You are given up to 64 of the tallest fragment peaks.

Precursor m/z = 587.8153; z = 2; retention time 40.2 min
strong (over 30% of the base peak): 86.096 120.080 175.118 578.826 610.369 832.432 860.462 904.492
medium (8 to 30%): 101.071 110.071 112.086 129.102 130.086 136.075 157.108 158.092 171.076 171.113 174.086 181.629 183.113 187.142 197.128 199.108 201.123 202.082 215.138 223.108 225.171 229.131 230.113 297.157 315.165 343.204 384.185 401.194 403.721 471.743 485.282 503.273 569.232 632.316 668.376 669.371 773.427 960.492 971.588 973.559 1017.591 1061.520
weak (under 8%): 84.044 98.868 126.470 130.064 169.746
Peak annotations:
- y1 +R, 175.118
- y3 +PA, 343.204
- y6 +PGL, 610.369
- y7 +Y, 773.427
- y8 +S, 860.462
- y9 +L, 973.559
- b2 +NS, 202.082
- b3 +L, 315.165
- b8, 832.432
- y1-H2O, 157.108
- y1-NH3, 158.092
- y2-NH3, 229.131
- b3-H2O, 297.157
- b4-H2O, 384.185
- a2, 174.086
- internal-GL, 171.113
- internal-SL-H2O, 183.113
- internal-SL, 201.123
- imm L/I, 86.096
- imm R-NH3, 112.086
- imm Y, 136.075
Top candidate: NSLSYPGLPAR
Posterior probability: 0.99
Alternatives: none
PTMs: none; Theoretical neutral mass: 1173.6142 Da; Precursor error: +1.6 ppm; Matched intensity: 51%; Cleavages seen: 6 of 10; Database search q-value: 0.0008; Order not fixed by the main ion series: N1-S2, P6-L8, P9-A10

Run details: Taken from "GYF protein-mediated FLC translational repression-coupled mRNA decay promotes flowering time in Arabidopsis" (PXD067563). Sample source (organism): Arabidopsis thaliana. The sample: material: seedlings; time: 1 week old; genotype: gyf-1 complemented with pGYF1-GYF1-GFP; treatment: GFP-Trap pull-down; extract: GFP-Trap immunoprecipitate, on-bead digest. The peptides result from digestion with trypsin. Acquisition details: instrument Orbitrap Eclipse, fragmentation HCD.